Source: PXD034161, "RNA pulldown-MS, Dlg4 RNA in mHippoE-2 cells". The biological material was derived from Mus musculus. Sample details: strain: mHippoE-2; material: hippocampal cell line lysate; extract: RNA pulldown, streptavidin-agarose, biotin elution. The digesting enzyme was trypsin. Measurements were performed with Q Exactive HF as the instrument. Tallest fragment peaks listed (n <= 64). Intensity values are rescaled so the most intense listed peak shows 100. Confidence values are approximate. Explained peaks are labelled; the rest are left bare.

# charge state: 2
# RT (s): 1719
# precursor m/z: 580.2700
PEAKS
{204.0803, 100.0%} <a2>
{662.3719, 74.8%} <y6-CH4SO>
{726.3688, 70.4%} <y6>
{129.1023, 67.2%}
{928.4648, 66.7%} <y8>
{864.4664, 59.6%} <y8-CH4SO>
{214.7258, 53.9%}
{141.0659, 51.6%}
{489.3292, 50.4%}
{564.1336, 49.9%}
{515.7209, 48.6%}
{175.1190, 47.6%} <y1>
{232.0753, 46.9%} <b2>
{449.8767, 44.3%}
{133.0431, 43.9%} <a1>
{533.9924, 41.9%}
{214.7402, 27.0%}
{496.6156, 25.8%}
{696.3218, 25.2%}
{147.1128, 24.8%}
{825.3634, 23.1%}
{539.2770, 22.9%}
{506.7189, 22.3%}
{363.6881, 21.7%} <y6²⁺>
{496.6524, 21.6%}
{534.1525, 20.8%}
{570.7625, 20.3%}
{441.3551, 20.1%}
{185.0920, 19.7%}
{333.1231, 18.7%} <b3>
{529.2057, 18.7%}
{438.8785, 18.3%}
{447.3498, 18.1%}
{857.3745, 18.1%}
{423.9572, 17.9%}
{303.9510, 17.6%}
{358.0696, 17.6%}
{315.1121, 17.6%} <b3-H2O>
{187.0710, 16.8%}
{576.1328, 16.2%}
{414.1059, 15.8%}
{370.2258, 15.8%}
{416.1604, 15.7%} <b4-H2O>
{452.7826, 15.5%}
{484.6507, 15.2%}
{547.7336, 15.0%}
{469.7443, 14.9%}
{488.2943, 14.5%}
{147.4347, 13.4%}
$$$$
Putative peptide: C(+57.02)ATTPM(+15.99)AVHR
Confidence in the match: 0.90
Modified residues: carbamidomethylation on C1 and oxidation on M6
Elemental formula: C46H78N16O15S2
Precursor error: -1.7 ppm
Bonds covered: 4 of 9
From protein: E3 ubiquitin-protein ligase UBR5 (Ubr5, Q80TP3)
Protein positions: 2261-2270
Taxon: Mus musculus
Neutral mass: 1158.525 Da